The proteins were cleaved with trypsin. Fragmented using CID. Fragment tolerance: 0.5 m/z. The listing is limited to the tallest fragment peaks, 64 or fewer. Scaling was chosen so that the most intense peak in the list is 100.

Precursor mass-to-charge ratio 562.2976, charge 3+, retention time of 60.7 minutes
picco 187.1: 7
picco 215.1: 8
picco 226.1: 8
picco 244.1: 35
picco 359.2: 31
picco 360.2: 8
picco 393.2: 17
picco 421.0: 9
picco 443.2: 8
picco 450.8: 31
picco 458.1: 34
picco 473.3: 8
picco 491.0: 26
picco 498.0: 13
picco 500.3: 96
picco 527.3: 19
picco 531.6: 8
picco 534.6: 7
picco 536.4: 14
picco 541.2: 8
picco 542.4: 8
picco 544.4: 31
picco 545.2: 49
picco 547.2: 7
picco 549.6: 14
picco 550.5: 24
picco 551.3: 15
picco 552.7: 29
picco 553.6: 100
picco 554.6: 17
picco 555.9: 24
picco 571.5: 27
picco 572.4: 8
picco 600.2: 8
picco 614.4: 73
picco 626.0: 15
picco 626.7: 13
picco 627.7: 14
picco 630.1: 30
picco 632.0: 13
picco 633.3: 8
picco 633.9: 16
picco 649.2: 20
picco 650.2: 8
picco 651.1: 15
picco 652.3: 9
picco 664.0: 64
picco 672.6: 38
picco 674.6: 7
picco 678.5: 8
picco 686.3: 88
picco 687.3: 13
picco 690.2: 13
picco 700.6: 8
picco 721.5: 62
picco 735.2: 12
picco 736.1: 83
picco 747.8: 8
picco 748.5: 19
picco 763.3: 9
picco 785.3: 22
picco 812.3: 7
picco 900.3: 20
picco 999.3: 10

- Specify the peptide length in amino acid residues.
  15 residues.

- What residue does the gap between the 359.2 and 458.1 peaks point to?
  With a residue mass of 99.1, valine (V) matches the gap of 98.9.

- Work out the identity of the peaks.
  * 244.1 = y2
* 359.2 = y3
* 458.1 = y4
* 686.3 = y6
* 393.2 = y7++
* 626.7 = y11++
* 700.6 = y12++
* 736.1 = y13++
* 215.1 = b2
* 690.2 = b6
* 900.3 = b8
* 450.8 = b8++
* 999.3 = b9
* 500.3 = b9++
* 614.4 = b11++
* 664.0 = b12++
* 721.5 = b13++
* 226.1 = y2-H2O
* 187.1 = a2
* 491.0 = y13+++ or b9-H2O++
* 785.3 = y7 or y14++
* 360.2 = y3 13C
* 687.3 = y6 13C

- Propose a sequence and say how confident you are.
  DVAM(+15.99)KEPLVDIVDPK
P(correct): 0.99
Other candidates: none close

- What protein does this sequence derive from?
  Protein arginine N-methyltransferase 8 (Prmt8, Q6PAK3, Mus musculus), residues 252 to 266; number of other genes with the same peptide: 2.

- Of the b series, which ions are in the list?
  b2, b6, b8, b9, b11, b12 and b13.

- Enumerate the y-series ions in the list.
  y2, y3, y4, y6, y7, y11, y12 and y13.